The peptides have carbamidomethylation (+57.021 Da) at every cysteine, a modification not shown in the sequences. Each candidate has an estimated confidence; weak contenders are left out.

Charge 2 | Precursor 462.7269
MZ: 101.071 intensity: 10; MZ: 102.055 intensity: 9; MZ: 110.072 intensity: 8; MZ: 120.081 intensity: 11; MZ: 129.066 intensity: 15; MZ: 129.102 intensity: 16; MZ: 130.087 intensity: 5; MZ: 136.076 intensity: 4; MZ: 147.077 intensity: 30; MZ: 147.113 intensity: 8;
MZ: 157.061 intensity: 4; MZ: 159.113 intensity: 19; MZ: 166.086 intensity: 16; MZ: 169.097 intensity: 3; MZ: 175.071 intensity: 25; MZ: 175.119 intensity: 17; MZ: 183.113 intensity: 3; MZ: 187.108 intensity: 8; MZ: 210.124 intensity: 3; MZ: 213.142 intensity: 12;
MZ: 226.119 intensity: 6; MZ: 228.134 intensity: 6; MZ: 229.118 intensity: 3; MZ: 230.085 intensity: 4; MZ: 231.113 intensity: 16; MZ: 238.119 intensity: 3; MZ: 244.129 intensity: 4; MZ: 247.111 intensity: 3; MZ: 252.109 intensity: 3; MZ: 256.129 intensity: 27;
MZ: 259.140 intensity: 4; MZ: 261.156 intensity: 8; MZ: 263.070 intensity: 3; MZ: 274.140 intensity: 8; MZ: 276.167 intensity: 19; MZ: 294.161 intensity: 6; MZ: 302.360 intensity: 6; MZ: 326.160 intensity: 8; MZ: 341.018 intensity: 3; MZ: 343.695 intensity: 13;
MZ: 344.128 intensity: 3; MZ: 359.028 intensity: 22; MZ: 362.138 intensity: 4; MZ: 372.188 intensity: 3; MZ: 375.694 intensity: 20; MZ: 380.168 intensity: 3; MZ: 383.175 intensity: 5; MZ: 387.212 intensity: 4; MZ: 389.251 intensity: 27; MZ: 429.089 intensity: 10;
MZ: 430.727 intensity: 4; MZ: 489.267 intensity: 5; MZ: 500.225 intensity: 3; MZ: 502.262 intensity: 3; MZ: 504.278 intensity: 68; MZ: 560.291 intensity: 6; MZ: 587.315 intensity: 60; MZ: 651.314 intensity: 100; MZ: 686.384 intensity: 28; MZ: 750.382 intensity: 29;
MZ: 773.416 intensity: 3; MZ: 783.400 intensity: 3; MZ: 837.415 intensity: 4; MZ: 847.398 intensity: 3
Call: SSVM(ox)DITR
Certainty: high, 99%
Alternatives: -
Modified residues: oxidation on M4
Precursor mass error: +1.1 ppm
Explained intensity: 69%
Cleavages seen: 7 of 7
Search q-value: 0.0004
Observed mass: 923.439 Da
Stretches of unproven order: none
Assigned peaks: y5+ = 651.314, y4+ = 504.278, y5-CH4SO+ = 587.315, a2+ = 147.077, y6+ = 750.382, y6-CH4SO+ = 686.384, y3+ = 389.251, b3-H2O+ = 256.129, b2+ = 175.071, y6++ = 375.694, internal SV-CO = 159.113, y2+ = 276.167, y1+ = 175.119, y6-CH4SO++ = 343.695, internal SV = 187.108, b3+ = 274.140, y5++ = 326.160, y5-CH4SO++ = 294.161, precursor-CH4SO++ = 430.727, y2-NH3+ = 259.140, b2-H2O+ = 157.061, y7+ = 837.415, internal VM(ox)D = 362.138, y4-NH3++ = 244.129, internal M(ox)D = 263.070, internal VM(ox) = 247.111, internal DI = 229.118, internal SV-H2O = 169.097, y7-CH4SO+ = 773.416

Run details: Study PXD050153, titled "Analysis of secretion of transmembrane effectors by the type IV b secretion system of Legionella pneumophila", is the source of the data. Species: Legionella pneumophila. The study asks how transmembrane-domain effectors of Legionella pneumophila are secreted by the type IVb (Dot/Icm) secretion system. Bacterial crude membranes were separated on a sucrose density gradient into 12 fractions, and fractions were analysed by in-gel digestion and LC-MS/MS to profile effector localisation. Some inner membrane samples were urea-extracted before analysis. Proteolytic enzyme: trypsin. Instrument: Q Exactive, HCD.